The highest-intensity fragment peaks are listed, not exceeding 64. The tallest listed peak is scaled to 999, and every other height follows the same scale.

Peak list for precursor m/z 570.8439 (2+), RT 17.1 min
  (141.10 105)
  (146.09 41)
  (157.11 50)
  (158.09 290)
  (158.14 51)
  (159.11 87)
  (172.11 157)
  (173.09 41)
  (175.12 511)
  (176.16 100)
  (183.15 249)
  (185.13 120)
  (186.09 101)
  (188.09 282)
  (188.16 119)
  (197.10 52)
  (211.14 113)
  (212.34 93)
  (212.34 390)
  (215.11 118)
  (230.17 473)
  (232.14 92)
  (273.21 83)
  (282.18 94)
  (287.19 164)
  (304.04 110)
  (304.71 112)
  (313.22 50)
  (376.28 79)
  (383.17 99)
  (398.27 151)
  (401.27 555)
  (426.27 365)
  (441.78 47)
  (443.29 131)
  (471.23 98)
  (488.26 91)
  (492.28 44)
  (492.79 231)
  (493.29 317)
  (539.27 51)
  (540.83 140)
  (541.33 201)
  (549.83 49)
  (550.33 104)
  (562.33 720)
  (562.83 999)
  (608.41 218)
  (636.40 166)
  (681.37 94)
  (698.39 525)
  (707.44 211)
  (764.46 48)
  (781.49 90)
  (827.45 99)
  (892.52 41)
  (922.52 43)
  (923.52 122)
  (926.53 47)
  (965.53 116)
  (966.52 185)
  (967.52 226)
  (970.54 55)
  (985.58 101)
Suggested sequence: [TMT6plex]-GRPIAGQGR
Assignment confidence: secure, 99%
Modified residues: a TMT 6/10/11-plex tag on the N-terminus
Calculated mass: 1139.6726 Da
Precursor mass error: +0.5 ppm
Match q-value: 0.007
Protein: Copper chaperone for superoxide dismutase (Ccs, Q9WU84)
Position in protein: 256-264
Organism: Mus musculus
Observed mass: 1139.673 Da
Residues whose order the peaks leave open: P3-I4, A5-G6
Explained peaks: 157.11 is y1-H2O, 158.09 is y1-NH3, 175.12 is y1, 215.11 is y2-NH3, 230.17 is cleaved tag, 232.14 is y2, 282.18 is PIA internal, 287.19 is b1, 426.27 is b2-NH3, 443.29 is b2, 471.23 is y5-NH3, 488.26 is y5, 562.33 is p-NH3^2, 562.83 is p-NH3^2 13C, 636.40 is b4-NH3, 681.37 is y7-NH3, 698.39 is y7, 707.44 is b5-NH3, 764.46 is b6-NH3, 781.49 is b6, 892.52 is b7-NH3

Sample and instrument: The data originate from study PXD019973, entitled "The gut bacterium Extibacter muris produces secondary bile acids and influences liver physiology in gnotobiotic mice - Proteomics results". organism=Mus musculus. Conditions of this sample: material: liver. The digestion used trypsin. Acquisition instrument: Q Exactive HF.